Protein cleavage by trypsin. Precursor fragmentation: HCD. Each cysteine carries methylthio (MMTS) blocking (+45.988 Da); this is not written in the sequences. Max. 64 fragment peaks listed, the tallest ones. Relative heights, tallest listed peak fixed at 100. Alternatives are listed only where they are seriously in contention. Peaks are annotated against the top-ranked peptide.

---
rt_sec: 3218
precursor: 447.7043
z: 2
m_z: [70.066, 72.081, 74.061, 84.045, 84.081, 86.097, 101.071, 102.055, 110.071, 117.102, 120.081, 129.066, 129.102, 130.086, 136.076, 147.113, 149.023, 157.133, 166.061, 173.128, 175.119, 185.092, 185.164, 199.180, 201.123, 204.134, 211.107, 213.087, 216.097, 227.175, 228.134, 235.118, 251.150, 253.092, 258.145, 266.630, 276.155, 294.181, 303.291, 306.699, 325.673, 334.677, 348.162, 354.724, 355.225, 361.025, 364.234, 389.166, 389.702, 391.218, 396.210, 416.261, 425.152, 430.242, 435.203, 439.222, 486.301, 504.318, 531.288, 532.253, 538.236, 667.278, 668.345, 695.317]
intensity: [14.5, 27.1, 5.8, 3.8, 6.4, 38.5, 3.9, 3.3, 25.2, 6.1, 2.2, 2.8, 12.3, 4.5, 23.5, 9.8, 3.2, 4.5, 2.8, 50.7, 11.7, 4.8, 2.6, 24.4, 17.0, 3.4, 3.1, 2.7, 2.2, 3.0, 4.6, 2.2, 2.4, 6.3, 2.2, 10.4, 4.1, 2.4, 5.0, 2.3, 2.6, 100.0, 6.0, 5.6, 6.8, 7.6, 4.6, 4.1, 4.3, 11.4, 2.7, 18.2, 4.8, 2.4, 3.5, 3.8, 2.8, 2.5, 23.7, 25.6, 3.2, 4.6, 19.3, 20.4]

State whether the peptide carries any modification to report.
No, none.

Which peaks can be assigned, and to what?
| m/z | ion |
|---|---|
| 147.113 | y1 +K |
| 276.155 | y2 +E |
| 425.152 | y3 +C |
| 538.236 | y4 +L |
| 667.278 | y5 +E |
| 228.134 | b2 +VQ |
| 129.102 | y1-H2O |
| 130.086 | y1-NH3 |
| 258.145 | y2-H2O |
| 389.166 | y6-H2O^2 |
| 211.107 | b2-NH3 |
| 72.081 | immonium V |
| 84.045 | immonium E-H2O |
| 84.081 | immonium K-NH3 |
| 86.097 | immonium L/I |
| 101.071 | immonium Q |
| 102.055 | immonium E |

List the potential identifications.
{"VQELCEK": 0.99}

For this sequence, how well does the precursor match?
The m/z should be 447.7066 in theory, so the error is -5.2 ppm.

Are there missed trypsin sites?
Missed cleavages: none.

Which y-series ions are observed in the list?
y1, y2, y3, y4 and y5.

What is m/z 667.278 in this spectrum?
The m/z 667.278 peak is y5, meaning the last 5 residues (ELCEK), charge 1+.